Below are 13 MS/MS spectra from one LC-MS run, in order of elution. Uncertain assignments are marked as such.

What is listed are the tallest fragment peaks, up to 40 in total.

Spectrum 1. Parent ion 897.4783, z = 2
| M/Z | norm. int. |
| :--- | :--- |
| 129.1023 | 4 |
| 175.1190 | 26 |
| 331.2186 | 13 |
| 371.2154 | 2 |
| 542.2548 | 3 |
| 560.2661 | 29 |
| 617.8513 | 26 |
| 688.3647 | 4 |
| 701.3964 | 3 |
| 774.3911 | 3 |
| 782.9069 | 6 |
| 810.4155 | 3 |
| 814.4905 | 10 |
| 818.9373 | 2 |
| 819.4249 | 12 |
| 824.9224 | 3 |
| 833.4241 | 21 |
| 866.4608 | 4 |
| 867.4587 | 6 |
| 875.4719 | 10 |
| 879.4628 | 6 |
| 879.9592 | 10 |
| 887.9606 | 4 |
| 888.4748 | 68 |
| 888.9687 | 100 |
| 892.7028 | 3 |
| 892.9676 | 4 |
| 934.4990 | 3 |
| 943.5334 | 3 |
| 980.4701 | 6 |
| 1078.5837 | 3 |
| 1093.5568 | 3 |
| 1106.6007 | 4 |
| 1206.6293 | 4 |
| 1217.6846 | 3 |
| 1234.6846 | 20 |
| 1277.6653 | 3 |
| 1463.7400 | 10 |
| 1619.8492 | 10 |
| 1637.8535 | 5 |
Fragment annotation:
* 175.1190 = y(1) +R
* 331.2186 = y(2) +R
* 701.3964 = y(6)
* 814.4905 = y(7) +L
* 943.5334 = y(8) +E
* 1106.6007 = y(9) +Y
* 1234.6846 = y(10) +K
* 617.8513 = y(10)++
* 782.9069 = y(13)++ +QSD
* 833.4241 = y(14)++ +T
* 560.2661 = b(5)
* 688.3647 = b(6) +K
* 980.4701 = b(8) +YE
* 1093.5568 = b(9) +L
* 1206.6293 = b(10) +I
* 1277.6653 = b(11) +A
* 1463.7400 = b(13) +GE
* 1619.8492 = b(14) +R
* 810.4155 = b(14)++
* 1217.6846 = y(10)-NH3
* 774.3911 = y(13)-NH3++
* 824.9224 = y(14)-NH3++
* 542.2548 = b(5)-H2O
* 888.4748 = precursor-H2O++
* 888.9687 = precursor-NH3++
Candidate sequences: {"KTQSDKYELIAGERR": "99%"}
Matched intensity: 83%
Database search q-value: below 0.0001
Species: Akkermansia muciniphila

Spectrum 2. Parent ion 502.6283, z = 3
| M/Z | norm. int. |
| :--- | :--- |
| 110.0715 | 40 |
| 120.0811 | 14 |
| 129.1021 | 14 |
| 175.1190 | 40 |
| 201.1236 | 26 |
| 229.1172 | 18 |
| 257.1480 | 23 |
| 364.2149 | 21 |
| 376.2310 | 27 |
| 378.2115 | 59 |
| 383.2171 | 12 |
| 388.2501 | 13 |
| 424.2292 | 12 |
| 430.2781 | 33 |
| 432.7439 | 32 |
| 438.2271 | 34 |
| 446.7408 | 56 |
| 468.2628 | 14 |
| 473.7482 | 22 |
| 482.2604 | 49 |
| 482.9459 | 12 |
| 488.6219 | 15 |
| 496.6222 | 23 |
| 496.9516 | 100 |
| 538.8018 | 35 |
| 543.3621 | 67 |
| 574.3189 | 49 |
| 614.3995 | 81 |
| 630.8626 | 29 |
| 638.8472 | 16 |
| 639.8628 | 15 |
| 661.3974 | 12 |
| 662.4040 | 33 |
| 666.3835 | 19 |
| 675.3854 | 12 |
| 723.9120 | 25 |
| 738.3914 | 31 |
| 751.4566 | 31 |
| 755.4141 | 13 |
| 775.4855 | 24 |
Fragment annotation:
* 175.1190 = y(1) +R
* 430.2781 = y(4) +ALA
* 543.3621 = y(5) +L
* 614.3995 = y(6) +A
* 751.4566 = y(7) +H
* 376.2310 = y(7)++
* 675.3854 = y(12)++
* 257.1480 = b(4)++
* 755.4141 = b(6) +LE
* 378.2115 = b(6)++
* 446.7408 = b(7)++ +H
* 482.2604 = b(8)++ +A
* 538.8018 = b(9)++ +L
* 574.3189 = b(10)++ +A
* 630.8626 = b(11)++ +L
* 666.3835 = b(12)++ +A
* 738.3914 = b(6)-NH3
* 438.2271 = b(7)-NH3++
* 473.7482 = b(8)-NH3++
* 496.6222 = precursor-H2O+++
* 496.9516 = precursor-NH3+++
* 110.0715 = immonium H
Candidate sequences: {"RRAELEHALALAR": "99%"}
Matched intensity: 73%
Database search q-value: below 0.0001
Species: Akkermansia muciniphila

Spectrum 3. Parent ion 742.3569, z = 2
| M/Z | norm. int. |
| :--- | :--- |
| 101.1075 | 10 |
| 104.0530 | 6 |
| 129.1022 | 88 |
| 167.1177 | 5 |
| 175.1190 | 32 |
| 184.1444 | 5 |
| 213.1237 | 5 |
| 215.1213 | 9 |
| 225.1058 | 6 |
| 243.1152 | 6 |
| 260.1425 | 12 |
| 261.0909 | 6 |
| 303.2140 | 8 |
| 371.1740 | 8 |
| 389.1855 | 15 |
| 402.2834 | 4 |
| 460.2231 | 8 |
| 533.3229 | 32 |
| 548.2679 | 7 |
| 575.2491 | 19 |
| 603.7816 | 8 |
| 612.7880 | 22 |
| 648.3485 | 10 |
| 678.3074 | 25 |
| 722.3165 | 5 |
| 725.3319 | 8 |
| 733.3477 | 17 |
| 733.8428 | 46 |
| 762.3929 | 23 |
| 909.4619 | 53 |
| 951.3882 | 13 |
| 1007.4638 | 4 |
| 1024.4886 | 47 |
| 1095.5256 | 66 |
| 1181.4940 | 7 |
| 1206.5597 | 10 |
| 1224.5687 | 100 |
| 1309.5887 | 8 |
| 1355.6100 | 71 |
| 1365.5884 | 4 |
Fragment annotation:
* 175.1190 = y(1) +R
* 303.2140 = y(2) +K
* 402.2834 = y(3) +V
* 533.3229 = y(4) +M
* 648.3485 = y(5) +D
* 762.3929 = y(6) +N
* 909.4619 = y(7) +F
* 1024.4886 = y(8) +D
* 1095.5256 = y(9) +A
* 548.2679 = y(9)++
* 1224.5687 = y(10) +E
* 612.7880 = y(10)++
* 1355.6100 = y(11) +M
* 678.3074 = y(11)++
* 260.1425 = b(2) +KM
* 389.1855 = b(3) +E
* 460.2231 = b(4) +A
* 575.2491 = b(5) +D
* 722.3165 = b(6) +F
* 951.3882 = b(8) +ND
* 1181.4940 = b(10) +MV
* 1309.5887 = b(11) +K
* 1007.4638 = y(8)-NH3
* 1206.5597 = y(10)-H2O
* 603.7816 = y(10)-H2O++
* 243.1152 = b(2)-NH3
* 371.1740 = b(3)-H2O
* 101.1075 = a(1)
* 733.3477 = precursor-H2O++
* 733.8428 = precursor-NH3++
* 261.0909 = internal ME
* 104.0530 = immonium M
Candidate sequences: {"KMEADFNDMVKR": "99%"}
Matched intensity: 85%
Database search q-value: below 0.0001
Species: Akkermansia muciniphila

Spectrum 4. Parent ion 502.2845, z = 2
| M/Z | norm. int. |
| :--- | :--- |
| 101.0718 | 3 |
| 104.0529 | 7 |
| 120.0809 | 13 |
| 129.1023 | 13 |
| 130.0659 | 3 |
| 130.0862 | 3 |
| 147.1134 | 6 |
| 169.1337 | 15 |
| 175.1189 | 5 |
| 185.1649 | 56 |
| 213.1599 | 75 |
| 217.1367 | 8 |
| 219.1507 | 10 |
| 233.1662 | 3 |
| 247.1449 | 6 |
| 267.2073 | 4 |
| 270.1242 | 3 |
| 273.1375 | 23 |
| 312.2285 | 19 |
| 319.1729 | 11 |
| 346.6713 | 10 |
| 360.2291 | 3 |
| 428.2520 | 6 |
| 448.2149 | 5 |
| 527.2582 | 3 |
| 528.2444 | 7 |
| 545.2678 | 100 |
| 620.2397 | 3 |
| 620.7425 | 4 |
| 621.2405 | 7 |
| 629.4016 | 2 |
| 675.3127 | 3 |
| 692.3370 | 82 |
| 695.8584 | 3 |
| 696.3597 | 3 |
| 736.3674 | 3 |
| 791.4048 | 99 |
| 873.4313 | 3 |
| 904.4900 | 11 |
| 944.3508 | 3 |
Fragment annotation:
* 175.1189 = y(1) +R
* 319.1729 = y(3) +GS
* 448.2149 = y(4) +E
* 545.2678 = y(5) +P
* 273.1375 = y(5)++
* 692.3370 = y(6) +F
* 346.6713 = y(6)++
* 791.4048 = y(7) +V
* 904.4900 = y(8) +L
* 213.1599 = b(2) +VL
* 312.2285 = b(3) +V
* 527.2582 = y(5)-H2O
* 528.2444 = y(5)-NH3
* 675.3127 = y(6)-NH3
* 185.1649 = a(2)
* 219.1507 = internal VF-CO
* 247.1449 = internal VF
* 360.2291 = internal LVF
* 120.0809 = immonium F
Candidate sequences: {"VLVFPEGSR": "99%"}
Matched intensity: 84%
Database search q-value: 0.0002
Species: Akkermansia muciniphila

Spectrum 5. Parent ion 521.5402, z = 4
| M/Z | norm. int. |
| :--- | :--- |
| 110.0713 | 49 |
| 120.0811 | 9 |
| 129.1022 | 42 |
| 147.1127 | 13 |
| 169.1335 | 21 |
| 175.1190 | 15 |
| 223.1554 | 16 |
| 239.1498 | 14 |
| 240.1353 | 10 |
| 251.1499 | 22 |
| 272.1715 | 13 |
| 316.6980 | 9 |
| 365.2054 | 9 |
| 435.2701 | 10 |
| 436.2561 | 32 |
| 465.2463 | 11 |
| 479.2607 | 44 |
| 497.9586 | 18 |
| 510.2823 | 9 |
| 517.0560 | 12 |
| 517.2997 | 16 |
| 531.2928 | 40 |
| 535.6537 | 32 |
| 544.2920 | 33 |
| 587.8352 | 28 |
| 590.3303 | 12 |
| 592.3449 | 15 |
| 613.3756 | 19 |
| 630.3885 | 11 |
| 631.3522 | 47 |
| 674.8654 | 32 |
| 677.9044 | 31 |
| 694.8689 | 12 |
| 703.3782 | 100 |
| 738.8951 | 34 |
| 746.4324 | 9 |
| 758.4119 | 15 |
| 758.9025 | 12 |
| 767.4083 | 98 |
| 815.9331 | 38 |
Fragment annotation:
* 175.1190 = y(1) +R
* 517.2997 = y(3) +WR
* 630.3885 = y(4) +I
* 531.2928 = y(7)++ +FFH
* 587.8352 = y(8)++ +I
* 631.3522 = y(9)++ +S
* 674.8654 = y(10)++ +S
* 703.3782 = y(11)++ +G
* 738.8951 = y(12)++ +A
* 767.4083 = y(13)++ +G
* 815.9331 = y(14)++ +P
* 544.2920 = y(14)+++
* 694.8689 = y(11)-NH3++
* 239.1498 = b(2)-H2O
* 240.1353 = b(2)-NH3
* 120.0811 = b(2)-H2O++
* 435.2701 = b(4)-H2O
* 436.2561 = b(4)-NH3
* 590.3303 = b(6)-NH3
* 223.1554 = internal HI-CO
* 251.1499 = internal HI
* 479.2607 = internal PVPGAG
* 110.0713 = immonium H
Candidate sequences: {"QKPVPGAGSSIFFHIWRR": "99%"}
Matched intensity: 71%
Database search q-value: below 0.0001
Species: Akkermansia muciniphila

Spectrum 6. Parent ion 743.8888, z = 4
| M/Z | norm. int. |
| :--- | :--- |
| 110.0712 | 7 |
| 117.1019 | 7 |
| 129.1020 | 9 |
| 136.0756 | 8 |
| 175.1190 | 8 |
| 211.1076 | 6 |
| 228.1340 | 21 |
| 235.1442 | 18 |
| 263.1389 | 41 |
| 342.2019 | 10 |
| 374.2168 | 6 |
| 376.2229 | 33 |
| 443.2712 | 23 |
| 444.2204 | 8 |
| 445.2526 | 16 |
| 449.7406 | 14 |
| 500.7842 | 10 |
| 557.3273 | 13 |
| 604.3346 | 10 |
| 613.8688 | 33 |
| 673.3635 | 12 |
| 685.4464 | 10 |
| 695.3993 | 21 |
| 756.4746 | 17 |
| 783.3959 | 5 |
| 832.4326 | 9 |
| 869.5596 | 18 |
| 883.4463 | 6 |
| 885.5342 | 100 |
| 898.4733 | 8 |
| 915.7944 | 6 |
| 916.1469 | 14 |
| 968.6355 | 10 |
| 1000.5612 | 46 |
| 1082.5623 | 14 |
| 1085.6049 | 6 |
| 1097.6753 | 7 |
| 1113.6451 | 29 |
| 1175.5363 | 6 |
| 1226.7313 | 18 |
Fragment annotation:
* 175.1190 = y(1) +R
* 374.2168 = y(4) +AAG
* 445.2526 = y(5) +A
* 673.3635 = y(7) +DI
* 898.4733 = y(9) +PQ
* 449.7406 = y(9)++
* 1082.5623 = y(11) +PS
* 228.1340 = b(2) +VQ
* 211.1076 = b(2)-NH3
* 110.0712 = immonium H
Candidate sequences: {"VQVADLLRPNGNLHSFEPSPQDIAAAGR": "90%"}
Matched intensity: 17%
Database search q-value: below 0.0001
Species: Akkermansia muciniphila

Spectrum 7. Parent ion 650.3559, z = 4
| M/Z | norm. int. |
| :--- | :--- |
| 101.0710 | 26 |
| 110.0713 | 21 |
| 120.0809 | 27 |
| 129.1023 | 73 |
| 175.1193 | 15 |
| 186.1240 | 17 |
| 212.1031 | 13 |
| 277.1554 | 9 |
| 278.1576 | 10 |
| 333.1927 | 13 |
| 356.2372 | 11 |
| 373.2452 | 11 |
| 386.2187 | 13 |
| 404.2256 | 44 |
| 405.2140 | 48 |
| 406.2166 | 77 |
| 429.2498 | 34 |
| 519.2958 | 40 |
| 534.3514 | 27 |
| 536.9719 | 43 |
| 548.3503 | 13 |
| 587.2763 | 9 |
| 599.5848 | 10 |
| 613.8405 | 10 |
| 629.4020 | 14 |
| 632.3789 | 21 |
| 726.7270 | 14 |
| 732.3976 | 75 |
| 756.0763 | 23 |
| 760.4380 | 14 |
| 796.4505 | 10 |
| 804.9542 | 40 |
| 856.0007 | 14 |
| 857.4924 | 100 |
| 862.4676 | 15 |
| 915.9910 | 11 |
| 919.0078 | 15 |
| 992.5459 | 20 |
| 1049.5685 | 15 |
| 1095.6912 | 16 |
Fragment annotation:
* 175.1193 = y(1) +R
* 632.3789 = y(5)
* 804.9542 = y(14)++
* 536.9719 = y(14)+++
* 862.4676 = y(15)++ +D
* 919.0078 = y(16)++ +L
* 992.5459 = y(17)++ +F
* 1049.5685 = y(18)++ +N
* 756.0763 = y(20)+++ +AP
* 333.1927 = b(3) +FGK
* 404.2256 = b(4) +A
* 796.4505 = y(14)-NH3++
* 386.2187 = b(4)-H2O
* 186.1240 = internal GK
* 212.1031 = internal PN
* 110.0713 = immonium H
* 120.0809 = immonium F
Candidate sequences: {"FGKAPNFLDPVRGLLTCHIDTKR": "99%"}
Matched intensity: 35%
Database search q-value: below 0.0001
Species: Akkermansia muciniphila

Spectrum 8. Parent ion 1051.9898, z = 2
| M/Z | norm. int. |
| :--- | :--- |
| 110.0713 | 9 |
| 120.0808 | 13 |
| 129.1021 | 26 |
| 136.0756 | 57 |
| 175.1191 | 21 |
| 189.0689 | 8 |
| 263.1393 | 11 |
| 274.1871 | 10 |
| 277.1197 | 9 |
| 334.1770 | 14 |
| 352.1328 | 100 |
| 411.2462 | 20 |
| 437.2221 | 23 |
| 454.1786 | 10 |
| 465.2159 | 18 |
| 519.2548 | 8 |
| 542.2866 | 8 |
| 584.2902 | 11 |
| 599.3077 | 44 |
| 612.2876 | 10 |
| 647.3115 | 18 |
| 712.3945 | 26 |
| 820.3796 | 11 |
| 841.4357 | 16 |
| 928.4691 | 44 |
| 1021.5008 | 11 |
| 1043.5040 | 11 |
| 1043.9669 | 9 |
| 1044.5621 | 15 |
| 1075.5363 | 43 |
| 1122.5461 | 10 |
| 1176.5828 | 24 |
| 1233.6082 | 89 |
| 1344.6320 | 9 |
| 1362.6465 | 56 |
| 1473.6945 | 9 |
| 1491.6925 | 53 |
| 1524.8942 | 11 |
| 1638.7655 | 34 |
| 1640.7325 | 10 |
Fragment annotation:
* 175.1191 = y(1) +R
* 274.1871 = y(2) +V
* 411.2462 = y(3) +H
* 542.2866 = y(4) +M
* 599.3077 = y(5) +G
* 712.3945 = y(6) +I
* 841.4357 = y(7) +E
* 928.4691 = y(8) +S
* 1075.5363 = y(9) +F
* 1176.5828 = y(10) +T
* 1233.6082 = y(11) +G
* 1362.6465 = y(12) +E
* 1491.6925 = y(13) +E
* 1638.7655 = y(14) +F
* 189.0689 = b(2) +MG
* 352.1328 = b(3) +Y
* 465.2159 = b(4) +L
* 612.2876 = b(5) +F
* 1344.6320 = y(12)-H2O
* 437.2221 = a(4)
* 584.2902 = a(5)
* 277.1197 = internal FE
* 334.1770 = internal GYL
* 110.0713 = immonium H
* 120.0808 = immonium F
* 136.0756 = immonium Y
Candidate sequences: {"MGYLFEEGTFSEIGMHVR": "99%"}
Matched intensity: 82%
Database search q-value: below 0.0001
Species: Akkermansia muciniphila

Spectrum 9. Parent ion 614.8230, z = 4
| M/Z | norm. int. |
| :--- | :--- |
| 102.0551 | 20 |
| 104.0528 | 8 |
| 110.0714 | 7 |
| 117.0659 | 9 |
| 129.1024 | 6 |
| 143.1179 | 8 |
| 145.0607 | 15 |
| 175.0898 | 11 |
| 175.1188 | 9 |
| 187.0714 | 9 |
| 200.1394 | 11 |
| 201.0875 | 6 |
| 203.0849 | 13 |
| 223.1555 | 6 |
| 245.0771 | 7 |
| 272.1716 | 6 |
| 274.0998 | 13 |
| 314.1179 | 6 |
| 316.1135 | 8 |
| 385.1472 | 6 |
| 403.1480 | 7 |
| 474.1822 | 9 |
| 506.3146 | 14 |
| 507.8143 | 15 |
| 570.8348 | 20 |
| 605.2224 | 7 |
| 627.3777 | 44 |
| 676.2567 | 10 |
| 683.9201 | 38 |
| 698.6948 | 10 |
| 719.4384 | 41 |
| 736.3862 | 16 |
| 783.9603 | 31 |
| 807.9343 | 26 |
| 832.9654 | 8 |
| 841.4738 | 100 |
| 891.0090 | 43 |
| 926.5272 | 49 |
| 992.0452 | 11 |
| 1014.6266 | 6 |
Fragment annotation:
* 175.1188 = y(1) +R
* 506.3146 = y(8)++
* 570.8348 = y(9)++ +E
* 627.3777 = y(10)++ +L
* 683.9201 = y(11)++ +L
* 719.4384 = y(12)++ +A
* 783.9603 = y(13)++ +E
* 841.4738 = y(14)++ +D
* 891.0090 = y(15)++ +V
* 926.5272 = y(16)++ +A
* 992.0452 = y(17)++ +M
* 145.0607 = b(2) +SG
* 274.0998 = b(3) +E
* 403.1480 = b(4) +E
* 474.1822 = b(5) +A
* 605.2224 = b(6) +M
* 676.2567 = b(7) +A
* 832.9654 = y(14)-NH3++
* 117.0659 = a(2)
* 175.0898 = internal AM-CO
* 187.0714 = internal GE
* 201.0875 = internal EA
* 203.0849 = internal AM
* 245.0771 = internal DE
* 316.1135 = internal GEE
* 102.0551 = immonium E
* 104.0528 = immonium M
Candidate sequences: {"SGEEAMAVDEALLEWGRKPVLR": "99%"}
Matched intensity: 81%
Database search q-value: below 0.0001
Species: Akkermansia muciniphila

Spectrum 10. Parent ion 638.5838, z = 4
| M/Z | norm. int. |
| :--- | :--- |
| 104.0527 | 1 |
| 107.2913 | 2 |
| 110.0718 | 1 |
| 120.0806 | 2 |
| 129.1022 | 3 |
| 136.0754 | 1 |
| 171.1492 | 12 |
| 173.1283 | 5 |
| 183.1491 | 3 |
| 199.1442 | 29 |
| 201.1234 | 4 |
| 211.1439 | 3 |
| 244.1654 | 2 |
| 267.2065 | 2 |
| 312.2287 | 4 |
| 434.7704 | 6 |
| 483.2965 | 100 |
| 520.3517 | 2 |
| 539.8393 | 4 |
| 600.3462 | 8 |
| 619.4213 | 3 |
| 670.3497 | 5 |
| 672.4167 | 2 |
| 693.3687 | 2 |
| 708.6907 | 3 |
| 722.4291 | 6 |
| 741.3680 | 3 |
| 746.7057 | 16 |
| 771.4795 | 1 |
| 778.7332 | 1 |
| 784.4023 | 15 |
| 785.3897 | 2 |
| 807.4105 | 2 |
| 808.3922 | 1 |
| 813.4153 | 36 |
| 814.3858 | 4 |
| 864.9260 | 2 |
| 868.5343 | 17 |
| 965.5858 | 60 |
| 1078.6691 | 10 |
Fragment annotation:
* 600.3462 = y(11)++
* 670.3497 = y(17)+++
* 708.6907 = y(18)+++ +D
* 746.7057 = y(19)+++ +N
* 784.4023 = y(20)+++ +I
* 813.4153 = y(21)+++ +S
* 201.1234 = b(2) +IS
* 173.1283 = a(2)
* 120.0806 = immonium F
* 136.0754 = immonium Y
Candidate sequences: {"ISINDYNRNFDQAVRLLEGTGR": "90%"}
Matched intensity: 25%
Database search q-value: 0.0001
Species: Akkermansia muciniphila
Probable co-eluting peptide: VVIPPVLIVCPK, 2+, precursor 638.91. Ions: b(2) 199.1442, y(2) 244.1654, b(3) 312.2287, y(6) 672.4167, y(7) 771.4795, y(8) 868.5343, y(9) 965.5858, y(10) 1078.6691

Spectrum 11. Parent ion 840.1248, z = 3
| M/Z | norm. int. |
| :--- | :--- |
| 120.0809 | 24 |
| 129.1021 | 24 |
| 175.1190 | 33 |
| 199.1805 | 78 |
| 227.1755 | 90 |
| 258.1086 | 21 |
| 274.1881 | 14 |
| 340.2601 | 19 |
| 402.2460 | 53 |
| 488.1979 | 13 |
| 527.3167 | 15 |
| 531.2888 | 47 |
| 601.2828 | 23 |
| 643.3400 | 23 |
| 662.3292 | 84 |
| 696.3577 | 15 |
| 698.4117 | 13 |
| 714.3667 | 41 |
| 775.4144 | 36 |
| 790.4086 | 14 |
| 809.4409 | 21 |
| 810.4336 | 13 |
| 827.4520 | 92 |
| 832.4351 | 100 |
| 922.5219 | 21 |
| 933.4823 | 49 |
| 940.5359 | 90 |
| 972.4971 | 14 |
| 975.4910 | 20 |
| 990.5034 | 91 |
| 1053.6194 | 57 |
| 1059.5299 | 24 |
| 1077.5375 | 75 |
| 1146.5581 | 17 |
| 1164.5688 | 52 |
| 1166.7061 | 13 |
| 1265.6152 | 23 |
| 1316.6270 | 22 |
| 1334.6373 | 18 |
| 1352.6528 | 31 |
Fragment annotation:
* 175.1190 = y(1) +R
* 274.1881 = y(2) +V
* 402.2460 = y(4) +GA
* 531.2888 = y(5) +E
* 662.3292 = y(6) +M
* 775.4144 = y(7) +L
* 832.4351 = y(8) +G
* 933.4823 = y(9) +T
* 990.5034 = y(10) +G
* 1077.5375 = y(11) +S
* 1164.5688 = y(12) +S
* 1265.6152 = y(13) +T
* 1352.6528 = y(14) +S
* 227.1755 = b(2) +IL
* 340.2601 = b(3) +L
* 698.4117 = b(6) +TEQ
* 827.4520 = b(7) +E
* 940.5359 = b(8) +I
* 1053.6194 = b(9) +L
* 1166.7061 = b(10) +L
* 972.4971 = y(10)-H2O
* 1059.5299 = y(11)-H2O
* 1146.5581 = y(12)-H2O
* 1334.6373 = y(14)-H2O
* 809.4409 = b(7)-H2O
* 922.5219 = b(8)-H2O
* 199.1805 = a(2)
* 258.1086 = internal EQ
* 488.1979 = internal TEQE
Candidate sequences: {"ILLTEQEILLSTSSGTGLMEGAVR": "99%"}
Matched intensity: 85%
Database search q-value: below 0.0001
Species: Akkermansia muciniphila

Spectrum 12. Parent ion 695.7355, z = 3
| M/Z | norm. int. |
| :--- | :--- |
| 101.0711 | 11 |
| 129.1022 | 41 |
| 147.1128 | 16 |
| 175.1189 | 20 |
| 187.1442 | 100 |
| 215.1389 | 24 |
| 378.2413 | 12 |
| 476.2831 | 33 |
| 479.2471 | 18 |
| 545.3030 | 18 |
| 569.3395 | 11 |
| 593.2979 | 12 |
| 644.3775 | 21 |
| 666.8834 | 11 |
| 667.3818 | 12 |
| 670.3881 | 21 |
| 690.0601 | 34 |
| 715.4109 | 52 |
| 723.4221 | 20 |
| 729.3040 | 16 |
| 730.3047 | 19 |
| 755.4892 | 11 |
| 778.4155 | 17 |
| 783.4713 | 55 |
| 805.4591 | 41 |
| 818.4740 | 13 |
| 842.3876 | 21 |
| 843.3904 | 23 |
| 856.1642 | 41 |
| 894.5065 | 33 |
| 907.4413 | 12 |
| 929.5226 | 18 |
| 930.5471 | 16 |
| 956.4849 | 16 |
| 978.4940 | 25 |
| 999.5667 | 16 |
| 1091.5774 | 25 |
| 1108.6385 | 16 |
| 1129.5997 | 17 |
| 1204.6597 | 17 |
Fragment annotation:
* 175.1189 = y(1) +R
* 476.2831 = y(4) +SLT
* 479.2471 = b(8)++
* 805.4591 = b(14)++
* 690.0601 = precursor-NH3+++
Candidate sequences: {"RLVEMGRDVVILLDSLTR": "60%"}
Probable co-eluting peptide: TILGREIPLDQVLKILAEGKSDLMK, 4+, precursor 695.91. Ions: y(1) 147.1128, b(2) 215.1389, y(5) 593.2979, b(6) 670.3881, y(7) 778.4155, b(7) 783.4713, y(9) 978.4940, y(10) 1091.5774, b(10) 1108.6385, y(11) 1204.6597

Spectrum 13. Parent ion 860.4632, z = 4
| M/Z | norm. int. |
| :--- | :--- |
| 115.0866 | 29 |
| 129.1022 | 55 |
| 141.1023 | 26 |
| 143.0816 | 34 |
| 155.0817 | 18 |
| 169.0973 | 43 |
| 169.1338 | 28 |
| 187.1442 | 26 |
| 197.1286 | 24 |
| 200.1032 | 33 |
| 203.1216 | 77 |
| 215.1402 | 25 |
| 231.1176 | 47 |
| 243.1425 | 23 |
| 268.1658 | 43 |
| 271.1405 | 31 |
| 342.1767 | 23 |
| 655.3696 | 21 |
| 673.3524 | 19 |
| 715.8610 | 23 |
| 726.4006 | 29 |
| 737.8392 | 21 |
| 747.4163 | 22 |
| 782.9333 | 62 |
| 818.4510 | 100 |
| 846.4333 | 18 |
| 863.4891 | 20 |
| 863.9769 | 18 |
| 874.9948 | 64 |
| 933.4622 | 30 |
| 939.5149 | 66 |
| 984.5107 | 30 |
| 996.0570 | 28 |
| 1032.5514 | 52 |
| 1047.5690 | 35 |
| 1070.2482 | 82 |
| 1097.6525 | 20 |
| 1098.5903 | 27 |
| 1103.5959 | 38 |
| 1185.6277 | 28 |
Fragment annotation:
* 747.4163 = y(13)++
* 782.9333 = y(14)++ +A
* 818.4510 = y(15)++ +A
* 874.9948 = y(16)++ +I
* 939.5149 = y(17)++ +E
* 996.0570 = y(18)++ +L
* 1047.5690 = y(19)++ +C
* 1032.5514 = y(28)+++
* 1070.2482 = y(29)+++ +I
* 231.1176 = b(2) +MV
* 715.8610 = b(13)-H2O++
* 203.1216 = a(2)
* 115.0866 = internal AA-CO
* 143.0816 = internal AA
* 187.1442 = internal TL-CO
* 197.1286 = internal TL-H2O
* 215.1402 = internal TL
Candidate sequences: {"MVINTLRELSSTCLEIAASIGRDAILNHLER": "90%"}
Matched intensity: 55%
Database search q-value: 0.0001
Species: Akkermansia muciniphila

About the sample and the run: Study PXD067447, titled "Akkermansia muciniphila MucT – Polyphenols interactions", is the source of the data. organism=Akkermansia muciniphila ATCC BAA-835. Proteolytic enzyme: trypsin. Which instrument and fragmentation? Orbitrap Exploris 480 and HCD.